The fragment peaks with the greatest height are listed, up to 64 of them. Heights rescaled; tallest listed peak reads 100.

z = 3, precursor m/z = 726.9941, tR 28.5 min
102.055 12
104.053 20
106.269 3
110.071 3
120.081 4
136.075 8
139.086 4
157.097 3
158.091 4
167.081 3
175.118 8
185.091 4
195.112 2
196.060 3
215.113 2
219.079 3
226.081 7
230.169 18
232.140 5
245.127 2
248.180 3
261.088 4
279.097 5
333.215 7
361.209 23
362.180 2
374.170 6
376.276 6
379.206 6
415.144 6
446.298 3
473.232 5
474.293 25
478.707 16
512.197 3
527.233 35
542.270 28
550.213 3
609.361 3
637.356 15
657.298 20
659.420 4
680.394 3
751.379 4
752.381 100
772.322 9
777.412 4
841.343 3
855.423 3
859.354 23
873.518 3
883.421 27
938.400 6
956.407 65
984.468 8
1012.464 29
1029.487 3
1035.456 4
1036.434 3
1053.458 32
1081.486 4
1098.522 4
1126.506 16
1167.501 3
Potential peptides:
1) (tmt)-MLYDMENPPSDDYFGR (99%)
Modifications: a TMT 6/10/11-plex tag on the N-terminus
Precursor mass error: +0.2 ppm
Matched intensity: 89%
Bond coverage: 15 of 15
Protein match: Lipoma-preferred partner homolog (LPP, Q5F464)
Species: Gallus gallus
Precursor neutral mass: 2177.960 Da
Order taken from the database: none
Peak assignments: 102.055 -> imm E | 104.053 -> imm M | 120.081 -> imm F | 136.075 -> imm Y | 157.097 -> int PS-CO | 158.091 -> y1-NH3 | 167.081 -> int PS-H2O | 175.118 -> y1 | 185.091 -> int PS | 195.112 -> int PP | 215.113 -> y2-NH3 | 230.169 -> tag ion | 232.140 -> y2 | 261.088 -> int ME | 279.097 -> int YD | 333.215 -> a1 | 361.209 -> b1 | 362.180 -> y3-NH3 | 379.206 -> y3 | 415.144 -> int PSDD | 446.298 -> a2 | 474.293 -> b2 | 478.707 -> y8++ | 512.197 -> int PPSDD | 527.233 -> y9++ | 542.270 -> y4 | 609.361 -> a3 | 637.356 -> b3 | 657.298 -> y5 | 752.381 -> b4 | 772.322 -> y6 | 841.343 -> y7-H2O | 855.423 -> a5 | 859.354 -> y7 | 883.421 -> b5 | 938.400 -> y8-H2O | 956.407 -> y8 | 984.468 -> a6 | 1012.464 -> b6 | 1035.456 -> y9-H2O | 1036.434 -> y9-NH3 | 1053.458 -> y9 | 1126.506 -> b7 | 1167.501 -> y10

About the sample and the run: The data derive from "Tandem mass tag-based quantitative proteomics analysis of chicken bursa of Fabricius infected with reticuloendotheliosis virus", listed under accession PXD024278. Derived from Gallus gallus. The protease here was trypsin. MS instrument: Q Exactive Plus | fragmentation: HCD.